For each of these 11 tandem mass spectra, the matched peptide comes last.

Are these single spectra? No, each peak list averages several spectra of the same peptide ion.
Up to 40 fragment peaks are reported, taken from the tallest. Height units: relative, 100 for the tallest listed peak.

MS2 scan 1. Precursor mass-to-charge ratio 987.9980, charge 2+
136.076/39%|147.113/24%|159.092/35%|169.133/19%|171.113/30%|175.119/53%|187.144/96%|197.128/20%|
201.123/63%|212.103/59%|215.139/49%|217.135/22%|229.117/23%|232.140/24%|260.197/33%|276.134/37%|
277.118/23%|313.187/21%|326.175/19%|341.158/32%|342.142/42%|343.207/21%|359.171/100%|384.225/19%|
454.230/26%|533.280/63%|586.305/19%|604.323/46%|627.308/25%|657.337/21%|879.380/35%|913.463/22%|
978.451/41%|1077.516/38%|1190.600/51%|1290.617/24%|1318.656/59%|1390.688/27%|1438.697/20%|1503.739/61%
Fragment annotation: 175.119 -> y1; 212.103 -> b2; 232.140 -> y2; 313.187 -> int(AGAL); 341.158 -> b3-H2O; 342.142 -> b3-NH3; 359.171 -> b3; 604.323 -> y5; 657.337 -> b6; 879.380 -> y7; 978.451 -> y8; 1077.516 -> y9; 1190.600 -> y10; 1318.656 -> y12; 1503.739 -> y14
Candidate sequences: {"NPFINAGALVVC[+57.0215]DMLQGR": 0.99}
Elemental formula: C85H139N25O25S2

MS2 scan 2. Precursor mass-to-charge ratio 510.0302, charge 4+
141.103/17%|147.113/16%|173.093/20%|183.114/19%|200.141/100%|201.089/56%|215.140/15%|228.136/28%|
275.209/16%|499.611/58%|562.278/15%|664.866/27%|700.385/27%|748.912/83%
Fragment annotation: 147.113 -> y1; 173.093 -> int(AE-CO); 200.141 -> a2; 201.089 -> int(AE); 228.136 -> b2; 275.209 -> y2; 499.611 -> y14^3; 664.866 -> y12^2; 700.385 -> y13^2; 748.912 -> y14^2
Candidate sequences: {"NLAELPASAAHSHQHVVKK": 0.90}
Elemental formula: C89H145N29O26

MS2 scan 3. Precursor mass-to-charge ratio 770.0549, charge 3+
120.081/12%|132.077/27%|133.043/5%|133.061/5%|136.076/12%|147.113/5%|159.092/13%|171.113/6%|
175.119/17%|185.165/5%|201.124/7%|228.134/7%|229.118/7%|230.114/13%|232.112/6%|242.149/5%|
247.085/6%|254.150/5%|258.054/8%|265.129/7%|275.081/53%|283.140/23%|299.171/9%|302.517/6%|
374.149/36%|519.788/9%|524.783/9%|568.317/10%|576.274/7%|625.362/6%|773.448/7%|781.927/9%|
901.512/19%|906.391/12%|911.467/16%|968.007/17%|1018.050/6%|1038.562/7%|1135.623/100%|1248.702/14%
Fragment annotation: 133.043 -> immonium C(cam); 159.092 -> immonium W; 171.113 -> int(LG); 175.119 -> y1; 201.124 -> int(LS); 242.149 -> int(QL); 247.085 -> a2; 258.054 -> b2-NH3; 275.081 -> b2; 374.149 -> b3; 519.788 -> y10^2; 568.317 -> y11^2; 773.448 -> y7; 781.927 -> y14^2; 901.512 -> y9; 911.467 -> y17^2; 968.007 -> y18^2; 1038.562 -> y10; 1135.623 -> y11; 1248.702 -> y12
Candidate sequences: {"NC[+57.0215]VLGSDWQLPHGAGELSVIR": 0.99}
Elemental formula: C100H158N30O31S

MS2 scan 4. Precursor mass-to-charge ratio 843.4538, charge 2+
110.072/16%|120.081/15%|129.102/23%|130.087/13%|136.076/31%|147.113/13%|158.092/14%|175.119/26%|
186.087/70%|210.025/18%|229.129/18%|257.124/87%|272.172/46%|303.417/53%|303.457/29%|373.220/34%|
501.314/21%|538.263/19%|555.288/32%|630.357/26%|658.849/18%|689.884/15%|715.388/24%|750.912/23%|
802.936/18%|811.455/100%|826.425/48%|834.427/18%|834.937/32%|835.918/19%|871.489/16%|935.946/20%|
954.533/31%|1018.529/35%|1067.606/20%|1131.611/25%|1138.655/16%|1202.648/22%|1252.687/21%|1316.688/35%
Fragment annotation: 158.092 -> a2; 175.119 -> y1; 186.087 -> b2; 229.129 -> a3; 257.124 -> b3; 272.172 -> y2; 373.220 -> y3; 501.314 -> y4; 538.263 -> b6-NH3; 555.288 -> b6; 630.357 -> y5; 658.849 -> y11^2; 715.388 -> y12^2; 750.912 -> y13^2; 811.455 -> p-CH4SO^2; 834.937 -> p-NH3^2; 871.489 -> y7; 954.533 -> y8-CH4SO; 1018.529 -> y8; 1067.606 -> y9-CH4SO; 1131.611 -> y9; 1138.655 -> y10-CH4SO; 1202.648 -> y10; 1252.687 -> y11-CH4SO; 1316.688 -> y11
Candidate sequences: {"NAALNAIM[+15.9949]QIEKTPR": 0.99}
Elemental formula: C71H124N22O23S

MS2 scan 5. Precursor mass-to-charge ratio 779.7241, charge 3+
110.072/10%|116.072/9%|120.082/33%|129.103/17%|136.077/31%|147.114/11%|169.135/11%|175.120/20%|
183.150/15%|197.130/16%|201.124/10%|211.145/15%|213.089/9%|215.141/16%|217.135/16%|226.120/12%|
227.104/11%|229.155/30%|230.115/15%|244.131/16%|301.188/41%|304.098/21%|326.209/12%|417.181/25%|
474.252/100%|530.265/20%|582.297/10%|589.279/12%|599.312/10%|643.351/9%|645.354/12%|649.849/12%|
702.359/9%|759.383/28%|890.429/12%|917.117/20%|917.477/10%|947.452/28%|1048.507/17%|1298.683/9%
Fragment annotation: 120.082 -> immonium F; 175.120 -> y1; 474.252 -> y4; 582.297 -> b6-NH3; 589.279 -> y5; 599.312 -> b6; 702.359 -> y6; 759.383 -> y7; 917.477 -> y17-H2O^2
Candidate sequences: {"NSLGNLFSVEVLTGM[+15.9949]GIDPAMR": 0.90}
Elemental formula: C100H165N27O33S2

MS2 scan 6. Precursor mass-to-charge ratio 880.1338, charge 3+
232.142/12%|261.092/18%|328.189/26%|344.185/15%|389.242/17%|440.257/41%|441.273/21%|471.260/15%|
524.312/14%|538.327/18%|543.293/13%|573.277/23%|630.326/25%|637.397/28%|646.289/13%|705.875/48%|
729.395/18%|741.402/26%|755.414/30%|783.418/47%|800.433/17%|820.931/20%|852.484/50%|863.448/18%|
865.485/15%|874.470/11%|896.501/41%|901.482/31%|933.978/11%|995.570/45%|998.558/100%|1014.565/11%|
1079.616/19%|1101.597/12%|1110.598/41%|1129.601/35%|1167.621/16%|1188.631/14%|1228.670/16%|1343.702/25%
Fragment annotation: 328.189 -> int(LVD); 389.242 -> y3; 441.273 -> int(ILVD); 538.327 -> int(PILVD); 573.277 -> b5; 705.875 -> b13^2; 755.414 -> b14^2; 783.418 -> b7; 820.931 -> b15^2; 863.448 -> y16-NH3^2; 874.470 -> p-NH3^3; 896.501 -> b8; 933.978 -> b17^2; 995.570 -> b9; 998.558 -> y9; 1110.598 -> b10; 1129.601 -> y10; 1167.621 -> b11; 1228.670 -> y11; 1343.702 -> y12
Candidate sequences: {"NRSNTPILVDGKDVMPEVNAVLEK": 0.99}
Elemental formula: C113H192N32O38S

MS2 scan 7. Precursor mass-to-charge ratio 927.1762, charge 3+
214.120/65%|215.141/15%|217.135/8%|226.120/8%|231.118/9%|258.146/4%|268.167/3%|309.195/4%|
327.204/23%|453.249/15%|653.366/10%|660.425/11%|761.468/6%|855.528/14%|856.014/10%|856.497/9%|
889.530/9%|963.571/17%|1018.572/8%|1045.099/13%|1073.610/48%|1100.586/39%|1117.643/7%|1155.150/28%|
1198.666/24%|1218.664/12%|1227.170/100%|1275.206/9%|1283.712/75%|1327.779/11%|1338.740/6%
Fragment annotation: 214.120 -> b2; 217.135 -> y3-NH3^2; 258.146 -> int(LGS); 309.195 -> b3-H2O; 327.204 -> b3; 453.249 -> b5-H2O; 660.425 -> y5; 761.468 -> y6; 855.528 -> y14^2; 889.530 -> y7; 963.571 -> y16^2; 1018.572 -> y8; 1045.099 -> y17^2; 1073.610 -> y18^2; 1117.643 -> y9; 1155.150 -> y19^2; 1198.666 -> y20^2; 1218.664 -> y21-NH3^2; 1227.170 -> y21^2; 1275.206 -> y22-NH3^2; 1283.712 -> y22^2; 1327.779 -> y11
Candidate sequences: {"NVLGSYGYSEIRLPIVEQTPLFKR": 0.99}
Elemental formula: C128H203N33O36

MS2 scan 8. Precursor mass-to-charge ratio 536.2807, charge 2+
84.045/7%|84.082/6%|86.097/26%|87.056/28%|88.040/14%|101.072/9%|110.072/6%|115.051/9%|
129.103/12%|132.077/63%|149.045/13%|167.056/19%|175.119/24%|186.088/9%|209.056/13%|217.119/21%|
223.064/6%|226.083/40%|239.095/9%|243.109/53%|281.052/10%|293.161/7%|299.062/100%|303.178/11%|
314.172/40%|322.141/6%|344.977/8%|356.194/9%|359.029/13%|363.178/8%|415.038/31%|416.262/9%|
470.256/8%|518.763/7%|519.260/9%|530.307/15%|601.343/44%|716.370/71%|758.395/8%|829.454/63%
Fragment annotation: 84.045 -> immonium Q-NH3; 86.097 -> immonium L/I; 87.056 -> a1; 88.040 -> immonium D; 101.072 -> immonium Q; 175.119 -> y1; 186.088 -> int(AN); 226.083 -> b2-NH3; 243.109 -> b2; 303.178 -> y2; 356.194 -> b3; 416.262 -> y3; 470.256 -> y8-H2O^2; 530.307 -> y4; 601.343 -> y5; 716.370 -> y6; 829.454 -> y7
Candidate sequences: {"NQLDANIQR": 0.99}
Elemental formula: C43H74N16O16

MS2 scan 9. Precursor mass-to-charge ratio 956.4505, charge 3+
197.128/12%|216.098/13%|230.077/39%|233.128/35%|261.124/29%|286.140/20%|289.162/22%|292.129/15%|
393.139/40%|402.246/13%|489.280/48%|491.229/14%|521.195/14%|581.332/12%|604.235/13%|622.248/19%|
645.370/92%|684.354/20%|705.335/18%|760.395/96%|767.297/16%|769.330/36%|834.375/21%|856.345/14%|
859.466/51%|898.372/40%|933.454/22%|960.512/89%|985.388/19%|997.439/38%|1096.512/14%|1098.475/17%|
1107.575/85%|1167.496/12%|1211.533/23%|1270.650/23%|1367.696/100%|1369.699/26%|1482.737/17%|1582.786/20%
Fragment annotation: 230.077 -> b2; 233.128 -> int(PY-CO); 261.124 -> int(PY); 289.162 -> y3; 292.129 -> int(YQ); 393.139 -> b3; 402.246 -> y4; 489.280 -> y5; 521.195 -> b4; 604.235 -> b5-H2O; 622.248 -> b5; 645.370 -> y7; 684.354 -> y13^2; 760.395 -> y8; 767.297 -> b6-H2O; 856.345 -> b7; 859.466 -> y9; 960.512 -> y10; 985.388 -> b8; 1098.475 -> b9; 1107.575 -> y11; 1167.496 -> b10-H2O; 1270.650 -> y12; 1367.696 -> y13; 1482.737 -> y14
Candidate sequences: {"NDYQTYAELSVTN[+0.9840]PYFTVDGVSLGGR": 0.99}
Elemental formula: C127H187N31O45

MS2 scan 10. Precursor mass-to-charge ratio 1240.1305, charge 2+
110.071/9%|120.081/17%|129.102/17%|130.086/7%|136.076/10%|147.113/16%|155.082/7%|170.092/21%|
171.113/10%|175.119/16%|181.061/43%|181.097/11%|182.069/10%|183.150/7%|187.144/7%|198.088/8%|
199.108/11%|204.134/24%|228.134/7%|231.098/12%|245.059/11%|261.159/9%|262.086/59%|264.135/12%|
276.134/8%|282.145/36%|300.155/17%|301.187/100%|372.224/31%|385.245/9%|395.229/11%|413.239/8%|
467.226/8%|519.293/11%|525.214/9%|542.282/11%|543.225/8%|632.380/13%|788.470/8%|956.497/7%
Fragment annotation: 120.081 -> immonium F; 129.102 -> y1-H2O; 130.086 -> y1-NH3; 147.113 -> y1; 155.082 -> int(PG); 171.113 -> int(PT-CO); 181.097 -> int(PT-H2O); 198.088 -> b2-CH4SO; 199.108 -> int(PT); 204.134 -> y2; 228.134 -> int(AGV); 231.098 -> int(TE); 245.059 -> b2-NH3; 261.159 -> int(LF); 262.086 -> b2; 276.134 -> int(FQ); 282.145 -> int(PTT-H2O); 300.155 -> int(PTT); 301.187 -> y3; 372.224 -> y4; 413.239 -> int(PTTI); 519.293 -> y5; 542.282 -> int(PTTIE); 543.225 -> b5-H2O; 632.380 -> y6; 788.470 -> y8
Candidate sequences: {"NM[+15.9949]PTTIEATELFQQAGVLFAPGK": 0.90}
Elemental formula: C111H175N27O35S

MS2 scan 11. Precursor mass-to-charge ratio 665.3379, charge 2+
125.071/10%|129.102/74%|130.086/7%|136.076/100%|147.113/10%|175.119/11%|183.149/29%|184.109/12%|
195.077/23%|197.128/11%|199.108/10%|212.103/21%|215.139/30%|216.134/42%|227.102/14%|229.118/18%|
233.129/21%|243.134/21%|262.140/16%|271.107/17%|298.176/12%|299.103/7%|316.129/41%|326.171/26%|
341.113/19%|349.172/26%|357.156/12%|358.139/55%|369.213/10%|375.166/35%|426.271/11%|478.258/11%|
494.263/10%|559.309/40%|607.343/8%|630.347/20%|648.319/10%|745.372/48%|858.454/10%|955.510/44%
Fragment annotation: 136.076 -> immonium Y; 184.109 -> a2; 195.077 -> b2-NH3; 212.103 -> b2; 216.134 -> int(SK); 229.118 -> int(LD); 262.140 -> y2; 298.176 -> int(PIS); 326.171 -> int(PLD); 349.172 -> y3; 357.156 -> b3-H2O; 358.139 -> b3-NH3; 369.213 -> int(APIS); 375.166 -> b3; 426.271 -> int(PISK); 478.258 -> y9^2; 494.263 -> int(PLDAP); 559.309 -> y5; 607.343 -> int(PLDAPI); 630.347 -> y6; 745.372 -> y7; 858.454 -> y8; 955.510 -> y9
Candidate sequences: {"NPYPLDAPISKD": 0.99}
Elemental formula: C60H92N14O20

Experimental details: The material is from Escherichia coli. Peptide fragmentation: HCD.